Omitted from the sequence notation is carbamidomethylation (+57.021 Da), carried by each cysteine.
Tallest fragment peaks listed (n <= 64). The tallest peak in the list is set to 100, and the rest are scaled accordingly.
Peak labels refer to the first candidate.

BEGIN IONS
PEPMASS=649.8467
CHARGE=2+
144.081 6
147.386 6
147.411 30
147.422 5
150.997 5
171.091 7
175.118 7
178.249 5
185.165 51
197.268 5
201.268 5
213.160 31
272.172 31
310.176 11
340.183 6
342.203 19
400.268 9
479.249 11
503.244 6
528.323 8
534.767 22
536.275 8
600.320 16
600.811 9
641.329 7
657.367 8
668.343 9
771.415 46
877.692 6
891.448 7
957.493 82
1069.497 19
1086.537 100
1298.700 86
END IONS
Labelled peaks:
y1 175.118
y2 272.172
y3 400.268
y4 528.323
y5 657.367
y6 771.415
y7 957.493
y7(2+) 479.249
y8 1086.537
y9(2+) 600.320
b2 213.160
b3 342.203
y8-17 1069.497
y8-18(2+) 534.767
a2 185.165
precursor-17(2+) 641.329
Likeliest peptide: VLEWNEQKPR, almost certain, 99%
Mods: none
Elemental formula: C58H91N17O17
Calculated mass: 1297.6779 Da
Precursor error: +0.7 ppm
Explained intensity: 68%
Backbone bonds with an ion: 9 of 9
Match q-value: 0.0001

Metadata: Species in the dataset: Spodoptera frugiperda and Trichoplusia ni. Experimental condition: strain: High Five; material: cells; extract: tryptic peptides, high pH reversed-phase prefractionated; method: MaxQuant Andromeda peak list, HCD FTMS. Peptides were generated by digestion with trypsin. Note that fragments of known charge are reported as if singly charged.